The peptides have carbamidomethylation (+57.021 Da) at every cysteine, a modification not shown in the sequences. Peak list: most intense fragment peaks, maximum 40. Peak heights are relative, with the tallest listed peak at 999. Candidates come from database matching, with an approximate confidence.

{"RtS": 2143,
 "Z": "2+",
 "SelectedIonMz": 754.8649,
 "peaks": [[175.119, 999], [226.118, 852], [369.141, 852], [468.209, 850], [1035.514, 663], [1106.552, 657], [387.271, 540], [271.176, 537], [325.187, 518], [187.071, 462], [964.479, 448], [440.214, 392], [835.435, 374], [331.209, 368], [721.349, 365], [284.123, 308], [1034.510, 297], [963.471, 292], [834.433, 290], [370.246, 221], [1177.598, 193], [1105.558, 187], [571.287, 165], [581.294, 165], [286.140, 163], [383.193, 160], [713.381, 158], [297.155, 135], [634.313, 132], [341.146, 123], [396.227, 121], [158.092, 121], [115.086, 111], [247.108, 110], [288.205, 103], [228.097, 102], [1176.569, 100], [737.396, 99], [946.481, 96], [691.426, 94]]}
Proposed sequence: GSTSAAAELSSTDGVR - 99%
Mods: none | Precursor mass error: +2.5 ppm | Matched intensity: 25% | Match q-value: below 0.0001 | Order not fixed by the main ion series: G1-S4, S11-D13, G14-V15
Assigned peaks:
- 175.119: y1
- 331.209: y3
- 721.349: y7
- 1034.510: y10
- 963.471: y9
- 834.433: y8
- 1105.558: y11
- 634.313: y6
- 158.092: y1-NH3
- 228.097: b3-H2O
- 1176.569: y12

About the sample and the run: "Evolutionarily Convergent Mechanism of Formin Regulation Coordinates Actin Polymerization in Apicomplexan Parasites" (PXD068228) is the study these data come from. The material is from Toxoplasma gondii ME49. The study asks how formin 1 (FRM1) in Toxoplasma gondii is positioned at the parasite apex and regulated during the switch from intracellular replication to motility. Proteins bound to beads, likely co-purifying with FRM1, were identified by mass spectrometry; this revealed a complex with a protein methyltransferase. Recorded for this sample: strain: ME49; extract: in-gel tryptic digest. Digestion was done with trypsin. For these measurements the instrument was Orbitrap Eclipse.